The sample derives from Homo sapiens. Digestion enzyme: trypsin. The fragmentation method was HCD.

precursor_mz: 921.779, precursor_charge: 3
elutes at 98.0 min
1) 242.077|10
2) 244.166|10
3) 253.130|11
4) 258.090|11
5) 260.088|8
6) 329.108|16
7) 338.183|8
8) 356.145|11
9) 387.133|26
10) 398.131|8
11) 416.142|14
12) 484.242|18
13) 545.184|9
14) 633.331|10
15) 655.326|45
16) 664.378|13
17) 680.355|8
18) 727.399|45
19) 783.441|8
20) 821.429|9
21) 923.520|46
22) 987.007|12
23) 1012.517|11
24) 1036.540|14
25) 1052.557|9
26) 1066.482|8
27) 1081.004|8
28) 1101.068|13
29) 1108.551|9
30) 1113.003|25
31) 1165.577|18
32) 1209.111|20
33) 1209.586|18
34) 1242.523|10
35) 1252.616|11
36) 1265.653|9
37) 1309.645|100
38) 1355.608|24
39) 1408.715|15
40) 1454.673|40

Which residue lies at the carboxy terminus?
Residue: lysine (K).

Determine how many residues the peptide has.
The peptide has 24 residues.

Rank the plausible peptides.
[Carbamyl]-DTSSEEVNLSHIVPC[Carbamidomethyl]EPVPEEKPK
Confidence: 99%

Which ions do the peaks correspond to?
244.166  y2
727.399  y6
923.520  y8
1052.557  y9
1309.645  y11
655.326  y11++
1408.715  y12
987.007  y17++
1036.540  y18++
1101.068  y19++
1209.111  y21++
1252.616  y22++
260.088  b2
1242.523  b11
1355.608  b12
1454.673  b13
242.077  b2-H2O
329.108  b3-H2O
416.142  b4-H2O
545.184  b5-H2O
258.090  internal PC[Carbamidomethyl]
338.183  internal LSH
356.145  internal PEE
387.133  internal PC[Carbamidomethyl]E
484.242  internal PEEK

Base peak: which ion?
At m/z 1309.645 the ion is y11, which denotes the last 11 residues (PCEPVPEEKPK), charge 1+.

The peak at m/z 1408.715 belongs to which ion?
It is y12 at m/z 1408.715: the last 12 residues (VPCEPVPEEKPK), charge 1+.

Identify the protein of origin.
Spartin (SPART, Q8N0X7), residues 391 to 414.

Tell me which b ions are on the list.
b2, b11, b12 and b13.